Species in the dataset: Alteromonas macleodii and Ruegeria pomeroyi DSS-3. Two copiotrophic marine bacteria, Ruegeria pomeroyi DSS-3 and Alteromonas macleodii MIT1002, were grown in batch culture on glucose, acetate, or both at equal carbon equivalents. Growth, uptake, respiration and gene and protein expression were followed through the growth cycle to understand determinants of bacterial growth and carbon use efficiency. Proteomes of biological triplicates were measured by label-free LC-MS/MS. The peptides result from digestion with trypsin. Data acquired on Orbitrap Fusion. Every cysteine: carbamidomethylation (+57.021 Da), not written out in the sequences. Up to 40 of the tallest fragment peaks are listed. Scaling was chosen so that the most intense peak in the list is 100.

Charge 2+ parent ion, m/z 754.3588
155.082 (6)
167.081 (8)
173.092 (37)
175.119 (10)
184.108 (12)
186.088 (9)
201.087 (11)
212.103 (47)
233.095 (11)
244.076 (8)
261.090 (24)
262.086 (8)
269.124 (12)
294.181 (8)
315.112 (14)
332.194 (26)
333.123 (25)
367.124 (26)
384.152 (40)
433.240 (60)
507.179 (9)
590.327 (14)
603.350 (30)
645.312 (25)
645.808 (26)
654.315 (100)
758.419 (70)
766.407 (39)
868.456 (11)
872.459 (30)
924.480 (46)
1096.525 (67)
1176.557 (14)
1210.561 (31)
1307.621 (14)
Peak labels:
mz,ion
654.32,y13++
1096.53,y11+
433.24,y4+
212.10,internal PN
924.48,y9+
384.15,internal PNGD
766.41,y7+
173.09,a2+
1210.56,y12+
603.35,y6+
645.81,y13-NH3++
332.19,y3+
645.31,y13-H2O++
1307.62,y13+
184.11,internal PN-CO
269.12,internal PNG
201.09,b2+
186.09,internal GQ
Candidate sequences:
1) AEPNGDGTYAVTGQK | 0.90
Mods: none | Formula: C63H98N18O25 | Theoretical neutral mass: 1506.6951 Da | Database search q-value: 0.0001 | Observed mass: 1506.703 Da | Order not shown by the fragments: A1-E2, G5-D6, G7-T8, A10-V11, G13-K15